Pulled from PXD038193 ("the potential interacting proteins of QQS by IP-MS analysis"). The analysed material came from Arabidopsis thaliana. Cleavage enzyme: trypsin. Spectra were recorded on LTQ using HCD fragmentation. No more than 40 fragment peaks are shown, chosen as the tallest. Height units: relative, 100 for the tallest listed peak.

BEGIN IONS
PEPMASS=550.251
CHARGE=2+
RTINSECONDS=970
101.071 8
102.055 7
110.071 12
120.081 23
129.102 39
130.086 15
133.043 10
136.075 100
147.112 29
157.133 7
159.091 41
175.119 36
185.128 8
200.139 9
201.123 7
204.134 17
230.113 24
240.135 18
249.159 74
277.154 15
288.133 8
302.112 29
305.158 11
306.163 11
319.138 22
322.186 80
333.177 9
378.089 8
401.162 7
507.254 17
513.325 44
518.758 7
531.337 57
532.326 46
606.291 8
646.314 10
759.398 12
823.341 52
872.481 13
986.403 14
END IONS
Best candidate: LYGC[Carbamidomethyl]C[Carbamidomethyl]IEGK
Confidence: 99%
Could also be: -
Molecular formula: C46H74N12O15S2; Matched intensity: 41%; Bond coverage: 6 of 8; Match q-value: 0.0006; Order not shown by the fragments: G3-C4, C5-I6
Labelled peaks:
* 147.112 = y1 +K
* 204.134 = y2 +G
* 333.177 = y3 +E
* 606.291 = y5 +C[Carbamidomethyl]I
* 823.341 = y7 +GC[Carbamidomethyl]
* 986.403 = y8 +Y
* 277.154 = b2 +LY
* 129.102 = y1-H2O
* 130.086 = y1-NH3
* 249.159 = a2
* 378.089 = internal GC[Carbamidomethyl]C[Carbamidomethyl]
* 102.055 = Imm-E
* 133.043 = Imm-C(cam)
* 136.075 = Imm-Y